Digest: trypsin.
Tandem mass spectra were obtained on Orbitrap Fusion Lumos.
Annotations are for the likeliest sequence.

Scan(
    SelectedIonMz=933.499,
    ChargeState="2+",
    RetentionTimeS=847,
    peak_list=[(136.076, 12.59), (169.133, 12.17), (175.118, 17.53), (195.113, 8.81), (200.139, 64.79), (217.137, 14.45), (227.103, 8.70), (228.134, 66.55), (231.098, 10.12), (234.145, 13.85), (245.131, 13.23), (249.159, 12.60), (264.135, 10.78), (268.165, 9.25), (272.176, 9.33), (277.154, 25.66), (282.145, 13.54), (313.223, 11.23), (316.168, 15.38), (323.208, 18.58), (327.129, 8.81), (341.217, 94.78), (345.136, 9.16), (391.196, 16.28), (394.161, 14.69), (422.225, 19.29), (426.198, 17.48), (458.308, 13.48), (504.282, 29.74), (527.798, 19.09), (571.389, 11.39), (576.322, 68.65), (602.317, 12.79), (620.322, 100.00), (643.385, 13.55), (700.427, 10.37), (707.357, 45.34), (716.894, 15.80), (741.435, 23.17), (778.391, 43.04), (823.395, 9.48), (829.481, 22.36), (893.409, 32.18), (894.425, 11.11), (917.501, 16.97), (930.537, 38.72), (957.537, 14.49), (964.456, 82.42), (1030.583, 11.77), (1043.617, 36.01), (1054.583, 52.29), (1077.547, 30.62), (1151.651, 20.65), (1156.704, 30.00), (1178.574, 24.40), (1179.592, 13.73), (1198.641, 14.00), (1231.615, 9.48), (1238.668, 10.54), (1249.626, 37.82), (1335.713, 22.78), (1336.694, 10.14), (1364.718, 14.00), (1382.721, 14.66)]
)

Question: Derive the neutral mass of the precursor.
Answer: Multiplying (m/z − 1.00728) by 2 gives a neutral mass of 1864.983 Da.

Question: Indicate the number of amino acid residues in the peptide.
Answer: Length: 18 residues.

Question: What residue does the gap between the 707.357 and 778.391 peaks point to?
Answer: Subtraction gives 71.034, which matches the residue mass of alanine (A) (71.037).

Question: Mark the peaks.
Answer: y2 at 234.145 | y4 at 422.225 | y6 at 620.322 | y7 at 707.357 | y8 at 778.391 | y9 at 893.409 | y10 at 964.456 | y11 at 1077.547 | y12 at 1178.574 | y13 at 1249.626 | b2 at 228.134 | b3 at 341.217 | b4 at 504.282 | y6-18 at 602.317 | y13-18 at 1231.615 | b3-18 at 323.208 | a2 at 200.139 | a3 at 313.223 | internal-IY-28 at 249.159 | internal-IY at 277.154 | Imm-Y at 136.076

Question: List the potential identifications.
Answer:
1. NLIYLATIADASPTSTSK (near certain, 99%)

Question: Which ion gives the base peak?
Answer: The signal at m/z 620.322 is annotated y6: the last 6 residues (PTSTSK), charge 1+.

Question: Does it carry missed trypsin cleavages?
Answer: Count: 0.